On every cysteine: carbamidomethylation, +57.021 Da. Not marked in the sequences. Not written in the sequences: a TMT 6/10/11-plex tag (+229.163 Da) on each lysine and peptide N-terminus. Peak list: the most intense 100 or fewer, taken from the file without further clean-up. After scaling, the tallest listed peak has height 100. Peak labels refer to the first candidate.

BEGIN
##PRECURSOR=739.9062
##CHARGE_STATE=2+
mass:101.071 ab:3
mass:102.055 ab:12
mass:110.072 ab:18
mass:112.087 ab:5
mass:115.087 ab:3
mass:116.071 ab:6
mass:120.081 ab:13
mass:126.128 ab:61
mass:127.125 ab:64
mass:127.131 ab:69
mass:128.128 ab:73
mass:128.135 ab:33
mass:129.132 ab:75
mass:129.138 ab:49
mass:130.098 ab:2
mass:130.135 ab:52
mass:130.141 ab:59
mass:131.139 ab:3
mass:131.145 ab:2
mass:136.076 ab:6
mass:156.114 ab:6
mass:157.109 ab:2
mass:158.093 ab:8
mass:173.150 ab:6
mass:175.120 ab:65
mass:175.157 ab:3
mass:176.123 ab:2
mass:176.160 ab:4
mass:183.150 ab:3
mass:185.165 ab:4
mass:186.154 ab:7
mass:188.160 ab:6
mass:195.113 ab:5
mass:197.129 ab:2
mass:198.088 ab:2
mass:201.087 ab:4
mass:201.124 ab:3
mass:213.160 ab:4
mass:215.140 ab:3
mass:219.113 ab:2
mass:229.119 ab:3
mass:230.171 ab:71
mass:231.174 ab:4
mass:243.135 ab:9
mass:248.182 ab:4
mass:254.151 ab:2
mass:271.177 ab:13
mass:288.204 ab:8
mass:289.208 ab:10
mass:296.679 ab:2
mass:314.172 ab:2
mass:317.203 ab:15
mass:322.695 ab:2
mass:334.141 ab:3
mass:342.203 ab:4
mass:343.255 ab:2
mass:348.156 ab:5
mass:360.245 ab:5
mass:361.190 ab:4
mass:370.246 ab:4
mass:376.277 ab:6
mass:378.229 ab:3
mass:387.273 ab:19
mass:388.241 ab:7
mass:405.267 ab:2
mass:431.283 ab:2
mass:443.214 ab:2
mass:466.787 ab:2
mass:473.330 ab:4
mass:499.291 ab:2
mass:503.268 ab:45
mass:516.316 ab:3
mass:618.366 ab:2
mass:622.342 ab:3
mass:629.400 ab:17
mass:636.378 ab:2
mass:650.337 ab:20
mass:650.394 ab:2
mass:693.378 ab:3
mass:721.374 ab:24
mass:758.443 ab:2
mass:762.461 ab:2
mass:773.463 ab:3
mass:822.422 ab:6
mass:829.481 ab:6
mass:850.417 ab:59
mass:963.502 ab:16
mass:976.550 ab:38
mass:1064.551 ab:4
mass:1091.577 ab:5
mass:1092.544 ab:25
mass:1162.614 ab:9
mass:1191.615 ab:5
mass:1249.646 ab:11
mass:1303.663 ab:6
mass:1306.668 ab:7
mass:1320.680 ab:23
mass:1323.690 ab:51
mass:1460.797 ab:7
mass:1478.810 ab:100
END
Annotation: 175.120 y1, 288.204 y2, 387.273 y3, 516.316 y4, 629.400 y5, 758.443 y6, 829.481 y7, 976.550 y8, 1091.577 y9, 1162.614 y10, 317.203 b1, 388.241 b2, 503.268 b3, 650.337 b4, 721.374 b5, 850.417 b6, 963.502 b7, 1092.544 b8, 1191.615 b9, 157.109 y1-H2O, 158.093 y1-NH3, 271.177 y2-NH3, 370.246 y3-NH3, 499.291 y4-NH3, 289.208 a1, 360.245 a2, 622.342 a4, 693.378 a5, 822.422 a6, 1064.551 a8, 1478.810 prec, 185.165 internal-VL-CO, 201.087 internal-AE, 201.124 internal-EV-CO, 213.160 internal-VL, 215.140 internal-EL-CO, 219.113 internal-FA, 229.119 internal-EV, 243.135 internal-EL, 314.172 internal-AEL, 334.141 internal-ADF, 342.203 internal-LEV, 348.156 internal-FAE, 443.214 internal-AELE, 102.055 imm E, 112.087 imm R-NH3, 120.081 imm F, 230.171 whole tag, 126.128 reporter, 127.125 reporter, 127.131 reporter, 128.128 reporter, 128.135 reporter, 129.132 reporter, 129.138 reporter, 130.135 reporter, 130.141 reporter, 131.139 reporter, 131.145 reporter, 176.123 y1 isotope, 231.174 whole tag isotope
Top hit: SADFAELEVLR
Confidence: very high
PTMs: only the fixed ones
Elemental formula: C63[13C]4H108N15[15N]O21
Monoisotopic mass: 1477.7979 Da
Precursor error: -0.1 ppm
Matched intensity: 84%
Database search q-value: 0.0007
Organism: Homo sapiens
Stretches of unproven order: none

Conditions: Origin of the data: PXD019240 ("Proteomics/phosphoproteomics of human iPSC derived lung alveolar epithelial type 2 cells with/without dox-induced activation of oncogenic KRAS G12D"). This one is from Homo sapiens. Sample conditions: strain: iPSC line with NKX2-1 GFP and SFTPC tdTomato reporters; material: iPSC-derived alveolar epithelial type 2 cells; genotype: doxycycline-inducible KRAS G12D in AAVS1; extract: whole proteome; tmt mix: doxycycline vs vehicle. Digestion: trypsin. Spectra were acquired on Q Exactive HF-X. Processing: isotope clusters collapsed and converted to charge 1; other peaks left as measured.